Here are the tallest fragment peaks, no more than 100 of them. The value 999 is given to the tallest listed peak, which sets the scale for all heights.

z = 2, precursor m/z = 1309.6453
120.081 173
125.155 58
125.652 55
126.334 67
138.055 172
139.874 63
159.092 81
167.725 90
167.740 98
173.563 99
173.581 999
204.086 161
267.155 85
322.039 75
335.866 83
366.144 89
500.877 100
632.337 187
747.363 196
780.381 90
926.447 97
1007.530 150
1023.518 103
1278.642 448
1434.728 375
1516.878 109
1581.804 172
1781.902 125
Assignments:
120.081	Imm-F
632.337	y5
747.363	y6
1007.530	y8
1278.642	y11
1434.728	y13
1581.804	y14
1781.902	y16
Proposed peptide: SLTLGYMAEAFGVGVDFIDQELSR (prob. 90%)
Mods: none | Formula: C117H180N28O38S | Theoretical neutral mass: 2617.2734 Da | Error: +1.0 ppm | Share of listed intensity explained: 40% | Source protein: 26S proteasome non-ATPase regulatory subunit 6 (Psmd6, Q99JI4) | Location: 313-336 | Taxon: Mus musculus | Measured neutral mass: 2617.276 Da | Order taken from the database: S1-A8, E9-A10, G12-V13, G14-D16, F17-I18, Q20-R24

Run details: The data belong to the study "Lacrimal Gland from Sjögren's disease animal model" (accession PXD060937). The biological source of the sample is Mus musculus. The sample: material: lacrimal gland; strain: NOR/LtJ (NOD-derived); health: Sjögren's disease model (dry eye); time: 38 weeks of age; extract: urea lysate, S-Trap tryptic digest. Enzymatic digestion was performed using trypsin. Spectra from Orbitrap Fusion ETD, fragmentation method HCD.